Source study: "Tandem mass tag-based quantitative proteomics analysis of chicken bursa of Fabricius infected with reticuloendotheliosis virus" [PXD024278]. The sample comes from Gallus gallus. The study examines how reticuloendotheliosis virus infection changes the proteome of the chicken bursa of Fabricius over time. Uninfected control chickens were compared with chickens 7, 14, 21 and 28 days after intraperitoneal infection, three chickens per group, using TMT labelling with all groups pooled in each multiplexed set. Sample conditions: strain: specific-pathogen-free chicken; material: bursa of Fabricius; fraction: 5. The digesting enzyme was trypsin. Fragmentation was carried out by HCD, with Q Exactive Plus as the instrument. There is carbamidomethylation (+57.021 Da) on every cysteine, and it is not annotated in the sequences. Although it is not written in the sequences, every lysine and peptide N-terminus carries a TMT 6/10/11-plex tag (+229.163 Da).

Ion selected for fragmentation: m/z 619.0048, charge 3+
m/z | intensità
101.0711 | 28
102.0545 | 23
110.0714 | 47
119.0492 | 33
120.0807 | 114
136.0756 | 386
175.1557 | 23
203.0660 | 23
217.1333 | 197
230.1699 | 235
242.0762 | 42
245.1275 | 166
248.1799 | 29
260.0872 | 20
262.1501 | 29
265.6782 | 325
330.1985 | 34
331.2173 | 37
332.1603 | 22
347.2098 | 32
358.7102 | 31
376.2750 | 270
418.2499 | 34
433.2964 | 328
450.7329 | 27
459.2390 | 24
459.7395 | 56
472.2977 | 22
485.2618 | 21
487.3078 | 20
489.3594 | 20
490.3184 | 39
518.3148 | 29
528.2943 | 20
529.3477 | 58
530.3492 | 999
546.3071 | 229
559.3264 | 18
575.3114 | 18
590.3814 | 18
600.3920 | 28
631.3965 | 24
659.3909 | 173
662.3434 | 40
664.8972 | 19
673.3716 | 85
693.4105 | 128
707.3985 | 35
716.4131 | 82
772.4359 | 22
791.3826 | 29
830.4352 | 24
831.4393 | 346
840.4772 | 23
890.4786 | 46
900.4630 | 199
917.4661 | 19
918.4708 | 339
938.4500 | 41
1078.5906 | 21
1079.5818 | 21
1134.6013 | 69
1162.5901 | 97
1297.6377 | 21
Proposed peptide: TSQLGDSPFYPGK
How sure: 0.99
Next best: none close
Mods: only the fixed ones | Formula: C79[13C]8H133N17[15N]2O25 | Theoretical neutral mass: 1853.9929 Da | Matched intensity: 84% | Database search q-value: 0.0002 | Taxon: Gallus gallus | Neutral mass: 1853.993 Da | Residues whose order the peaks leave open: none
What each peak is:
101.0711: Q immonium
120.0807: F immonium
136.0756: Y immonium
203.0660: int(DS)
217.1333: int(PF-CO)
230.1699: whole tag
242.0762: int(GDS-H2O)
245.1275: int(PF)
260.0872: int(GDS)
265.6782: y3++
331.2173: b1
332.1603: int(SPF)
347.2098: y4++
376.2750: y1
418.2499: b2
433.2964: y2
518.3148: a3
528.2943: b3-H2O
530.3492: y3
546.3071: b3
631.3965: a4
659.3909: b4
693.4105: y4
716.4131: b5
831.4393: b6
840.4772: y5
890.4786: a7
900.4630: b7-H2O
918.4708: b7
1134.6013: a9
1162.5901: b9